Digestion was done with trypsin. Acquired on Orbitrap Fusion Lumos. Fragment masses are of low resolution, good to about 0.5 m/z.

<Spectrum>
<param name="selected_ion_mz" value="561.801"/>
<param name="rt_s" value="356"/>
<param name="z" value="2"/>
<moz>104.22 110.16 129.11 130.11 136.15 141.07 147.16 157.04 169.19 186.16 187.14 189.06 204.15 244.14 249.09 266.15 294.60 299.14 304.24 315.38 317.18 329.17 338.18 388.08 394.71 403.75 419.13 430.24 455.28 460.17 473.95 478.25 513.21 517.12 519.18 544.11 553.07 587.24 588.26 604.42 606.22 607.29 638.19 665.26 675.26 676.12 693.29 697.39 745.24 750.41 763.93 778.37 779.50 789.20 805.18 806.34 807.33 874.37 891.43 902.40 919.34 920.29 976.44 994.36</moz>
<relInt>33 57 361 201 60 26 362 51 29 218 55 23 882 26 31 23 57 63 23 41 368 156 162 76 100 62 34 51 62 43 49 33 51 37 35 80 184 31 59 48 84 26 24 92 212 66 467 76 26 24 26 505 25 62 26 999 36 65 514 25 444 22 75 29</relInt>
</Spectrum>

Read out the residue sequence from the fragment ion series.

The neutral mass of the precursor (m/z 561.801, 2+) is 1121.587 Da.

Take water plus a proton (19.018) as the start and read the y series from the C-terminus:
y1 147.16: +128.14 = K/Q
y2 204.15: +56.99 = G
y3 317.18: +113.03 = L/I
y4 430.24: +113.06 = L/I
y6 604.42: +174.18 = possibly S + S
Step from the last y ion to MH+: 518.17 = an unresolved gap

b series | from N-terminus | start H+ (1.007):
b2 244.14: +243.13 = a gap that may be D + K/Q, or E + N, or G + W, or R + S (this step gives no order)
b4 388.08: +143.94 = a gap that may be G + S (this step gives no order)
b5 519.18: +131.10 = M
b6 606.22: +87.04 = S
b7 693.29: +87.07 = S
b8 806.34: +113.05 = L/I
b9 919.34: +113.00 = L/I
b10 976.44: +57.10 = G
Spacing between the final b ion and MH+ minus water: 128.14 = K/Q

Reading, N- to C-terminus: <gap 243.13><gap 143.94>MSSLLG(K/Q) (unresolved stretches are given as masses). Read L as L or I.

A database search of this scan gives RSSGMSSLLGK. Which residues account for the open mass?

243.13 Da is RS, whose residues add up to 243.133.
143.94 Da is SG, whose residues add up to 144.053.
The peptide's calculated mass is 1121.586 Da.

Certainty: 0.99
Annotation:
| m/z | ion |
|---|---|
| 129.11 | a1 |
| 147.16 | y1 |
| 186.16 | y2-H2O |
| 204.15 | y2 |
| 244.14 | b2 |
| 299.14 | y3-H2O |
| 317.18 | y3 |
| 338.18 | b7-H2O²⁺ |
| 388.08 | b4 |
| 394.71 | b8-H2O²⁺ |
| 430.24 | y4 |
| 519.18 | b5 |
| 553.07 | parent-H2O²⁺ |
| 587.24 | y6-NH3 |
| 588.26 | b6-H2O |
| 604.42 | y6 |
| 606.22 | b6 |
| 607.29 | b6 iso1 |
| 665.26 | a7 |
| 675.26 | b7-H2O |
| 676.12 | b7-H2O iso1 |
| 693.29 | b7 |
| 806.34 | b8 |
| 807.33 | b8 iso1 |
| 902.40 | b9-NH3 |
| 919.34 | b9 |
| 920.29 | b9 iso1 |
| 976.44 | b10 |